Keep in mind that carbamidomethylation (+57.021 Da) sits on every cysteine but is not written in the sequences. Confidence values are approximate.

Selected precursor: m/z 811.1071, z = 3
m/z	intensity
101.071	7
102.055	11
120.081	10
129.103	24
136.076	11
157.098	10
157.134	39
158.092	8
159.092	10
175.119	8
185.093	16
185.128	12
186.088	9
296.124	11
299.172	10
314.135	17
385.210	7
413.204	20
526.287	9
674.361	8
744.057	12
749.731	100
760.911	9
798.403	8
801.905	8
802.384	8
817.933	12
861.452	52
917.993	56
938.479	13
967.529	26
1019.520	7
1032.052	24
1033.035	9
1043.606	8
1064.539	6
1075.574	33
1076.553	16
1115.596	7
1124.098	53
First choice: AIPSEVLSNSYNLGQSQVRQLK (90%)
PTMs: none | Chemical formula: C105H175N31O35 | Precursor error: +5.3 ppm | Intensity explained: 82% | Precursor neutral mass: 2430.299 Da | Order not fixed by the main ion series: A1-I2, S10-L13, G14-K22
Ions assigned: 101.071 -> imm(Q) | 102.055 -> imm(E) | 129.103 -> y1-H2O | 136.076 -> imm(Y) | 157.098 -> int PS-CO | 157.134 -> a2 | 158.092 -> int GQ-CO | 185.093 -> int PS | 185.128 -> b2 | 186.088 -> int GQ | 296.124 -> int PSE-H2O | 299.172 -> int LGQ | 314.135 -> int PSE | 413.204 -> int PSEV | 526.287 -> int PSEVL | 749.731 -> y20+++ | 760.911 -> y13++ | 817.933 -> y14++ | 861.452 -> y15++ | 917.993 -> y16++ | 967.529 -> y17++ | 1032.052 -> y18++ | 1043.606 -> y9 | 1075.574 -> y19++ | 1115.596 -> y20-NH3++ | 1124.098 -> y20++

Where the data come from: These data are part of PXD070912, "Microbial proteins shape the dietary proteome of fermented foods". Conditions of this sample: material: tempeh; extract: SDS lysate, S-Trap tryptic peptides. Digested with trypsin. Instrument used: Orbitrap Exploris 480. Fragmentation used: HCD.